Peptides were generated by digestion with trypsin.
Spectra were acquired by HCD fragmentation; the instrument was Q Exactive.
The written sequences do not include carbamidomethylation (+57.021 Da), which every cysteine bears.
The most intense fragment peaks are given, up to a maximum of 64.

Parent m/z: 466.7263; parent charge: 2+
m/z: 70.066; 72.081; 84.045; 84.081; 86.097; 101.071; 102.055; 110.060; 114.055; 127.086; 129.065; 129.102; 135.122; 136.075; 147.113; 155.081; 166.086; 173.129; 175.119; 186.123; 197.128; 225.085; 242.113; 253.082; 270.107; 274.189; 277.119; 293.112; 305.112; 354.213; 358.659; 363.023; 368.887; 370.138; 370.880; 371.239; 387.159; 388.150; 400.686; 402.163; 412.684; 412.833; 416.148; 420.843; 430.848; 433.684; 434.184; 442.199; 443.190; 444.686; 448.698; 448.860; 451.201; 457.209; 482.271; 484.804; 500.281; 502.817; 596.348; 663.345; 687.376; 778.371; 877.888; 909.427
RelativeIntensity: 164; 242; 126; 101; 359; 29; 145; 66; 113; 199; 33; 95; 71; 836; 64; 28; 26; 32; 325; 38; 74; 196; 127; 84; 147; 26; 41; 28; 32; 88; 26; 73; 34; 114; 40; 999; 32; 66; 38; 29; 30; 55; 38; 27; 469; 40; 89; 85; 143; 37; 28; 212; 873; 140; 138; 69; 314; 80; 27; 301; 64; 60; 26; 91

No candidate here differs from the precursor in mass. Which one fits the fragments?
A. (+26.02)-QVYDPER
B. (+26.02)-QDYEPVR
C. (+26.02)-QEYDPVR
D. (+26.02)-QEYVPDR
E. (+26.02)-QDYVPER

Which one? B, (+26.02)-QDYEPVR. Matched b and y ions per candidate: 3 for A, 8 for B, 5 for C, 3 for D and 6 for E.

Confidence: 0.90
Assigned peaks:
175.12  y(1)
274.19  y(2)
371.24  y(3)
500.28  y(4)
663.35  y(5)
778.37  y(6)
155.08  b(1)
270.11  b(2)
354.21  y(3)-NH3
482.27  y(4)-H2O
253.08  b(2)-NH3
416.15  b(3)-NH3
127.09  a(1)
242.11  a(2)
197.13  PV internal
293.11  YE internal
70.07  immonium P
72.08  immonium V
84.05  immonium E-H2O
101.07  immonium Q
102.06  immonium E
136.08  immonium Y